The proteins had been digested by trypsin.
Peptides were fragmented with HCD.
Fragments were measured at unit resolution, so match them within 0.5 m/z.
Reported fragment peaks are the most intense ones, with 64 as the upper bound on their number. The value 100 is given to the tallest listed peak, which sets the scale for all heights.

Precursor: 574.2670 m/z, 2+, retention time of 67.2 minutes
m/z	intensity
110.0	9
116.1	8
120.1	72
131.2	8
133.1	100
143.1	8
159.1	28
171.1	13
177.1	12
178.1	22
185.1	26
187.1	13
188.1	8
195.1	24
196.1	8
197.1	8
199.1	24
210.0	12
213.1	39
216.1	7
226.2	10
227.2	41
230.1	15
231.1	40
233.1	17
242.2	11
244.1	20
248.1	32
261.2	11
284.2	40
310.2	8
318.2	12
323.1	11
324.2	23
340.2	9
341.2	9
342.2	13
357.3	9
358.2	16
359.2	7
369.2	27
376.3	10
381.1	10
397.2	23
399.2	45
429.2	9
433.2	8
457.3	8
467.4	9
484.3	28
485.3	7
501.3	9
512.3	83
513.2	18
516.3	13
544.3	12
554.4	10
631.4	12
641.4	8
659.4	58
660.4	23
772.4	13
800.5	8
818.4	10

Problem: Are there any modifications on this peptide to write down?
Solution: Negative.

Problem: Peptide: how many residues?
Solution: Length: 10 residues.

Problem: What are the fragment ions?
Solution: 133.1: y1+ | 248.1: y2+ | 376.3: y3+ | 213.1: b2+ | 342.2: b3+ | 399.2: b4+ | 512.3: b5+ | 659.4: b6+ | 772.4: b7+ | 116.1: y1-NH3+ | 230.1: y2-H2O+ | 231.1: y2-NH3+ | 358.2: y3-H2O+ | 195.1: b2-H2O+ | 324.2: b3-H2O+ | 381.1: b4-H2O+ | 641.4: b6-H2O+ | 185.1: a2+ | 120.1: immonium F | 513.2: b5+ isotope | 660.4: b6+ isotope

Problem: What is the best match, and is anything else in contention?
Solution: {"DPEGLFLQDN": "very high, 99%"}

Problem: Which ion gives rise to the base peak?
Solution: m/z 133.1, ion y1+, the last residue (N), charge 1+.

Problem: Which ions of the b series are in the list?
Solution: b2, b3, b4, b5, b6 and b7.